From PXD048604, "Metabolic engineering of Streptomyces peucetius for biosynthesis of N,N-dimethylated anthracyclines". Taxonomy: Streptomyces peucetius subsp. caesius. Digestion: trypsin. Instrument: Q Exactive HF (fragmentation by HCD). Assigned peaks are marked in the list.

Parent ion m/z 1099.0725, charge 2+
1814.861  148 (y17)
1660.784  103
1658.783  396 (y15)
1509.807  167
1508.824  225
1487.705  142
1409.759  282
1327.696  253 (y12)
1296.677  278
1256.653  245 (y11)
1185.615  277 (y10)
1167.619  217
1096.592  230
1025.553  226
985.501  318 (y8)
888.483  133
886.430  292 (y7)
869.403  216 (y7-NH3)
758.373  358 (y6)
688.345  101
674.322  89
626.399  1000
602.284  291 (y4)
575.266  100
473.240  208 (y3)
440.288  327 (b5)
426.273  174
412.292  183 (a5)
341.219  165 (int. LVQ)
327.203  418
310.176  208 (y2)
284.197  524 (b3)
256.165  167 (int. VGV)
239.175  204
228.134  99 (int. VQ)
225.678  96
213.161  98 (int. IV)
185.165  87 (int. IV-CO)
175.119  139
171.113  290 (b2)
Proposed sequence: VAIVGVGNC[+57.0215]AASLVQGVEYYK
Certainty: 99%
Mass error: +2.5 ppm; Matched intensity: 54%; Protein match: Inositol-3-phosphate synthase (OGH68_18540, A0ABY6I8E6); Location: 6-26; Organism: Streptomyces peucetius; Precursor neutral mass: 2196.130 Da; Order not fixed by the main ion series: V1-A2, G7-C9, S12-L13, G16-V17, Y20-K21